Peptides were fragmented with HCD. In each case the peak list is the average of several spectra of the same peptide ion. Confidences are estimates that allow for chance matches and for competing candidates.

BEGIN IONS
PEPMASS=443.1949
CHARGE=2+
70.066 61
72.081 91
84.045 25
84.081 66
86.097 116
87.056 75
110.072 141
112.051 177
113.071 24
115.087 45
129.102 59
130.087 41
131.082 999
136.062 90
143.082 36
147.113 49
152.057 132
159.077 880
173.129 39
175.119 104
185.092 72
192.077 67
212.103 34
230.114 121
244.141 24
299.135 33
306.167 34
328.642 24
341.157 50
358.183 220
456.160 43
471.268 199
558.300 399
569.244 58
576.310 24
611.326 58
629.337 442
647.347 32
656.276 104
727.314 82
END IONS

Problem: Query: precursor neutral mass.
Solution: In daltons, 884.375, from (m/z − 1.00728) × 2.

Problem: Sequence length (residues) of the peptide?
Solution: Peptide length = 8 residues.

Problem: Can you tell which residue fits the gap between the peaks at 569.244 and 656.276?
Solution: The gap equals 87.032 and corresponds to serine (S), which has a residue mass of 87.032.

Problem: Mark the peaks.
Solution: 86.097 -> immonium L/I | 87.056 -> immonium N | 115.087 -> AA-CO internal | 131.082 -> a2 | 143.082 -> AA internal | 159.077 -> b2 | 175.119 -> y1 | 212.103 -> b3-H2O | 230.114 -> b3 | 244.141 -> y2-H3PO4 | 299.135 -> b4-H2O | 328.642 -> y5²⁺ | 358.183 -> y3-H3PO4 | 456.160 -> y3 | 471.268 -> y4-H3PO4 | 558.300 -> y5-H3PO4 | 569.244 -> y4 | 629.337 -> y6-H3PO4 | 656.276 -> y5 | 727.314 -> y6

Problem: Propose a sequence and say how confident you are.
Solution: SAASLNS[+79.9663]R
Estimated probability: 0.99

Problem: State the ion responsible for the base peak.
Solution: The ion observed at m/z 131.082 is a2. It represents the first 2 residues (SA), charge 1+, minus CO.

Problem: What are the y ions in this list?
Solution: y1, y3, y4, y5 and y6.

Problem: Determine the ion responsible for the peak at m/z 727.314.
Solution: The signal at m/z 727.314 is annotated y6: the last 6 residues (ASLNSR), charge 1+.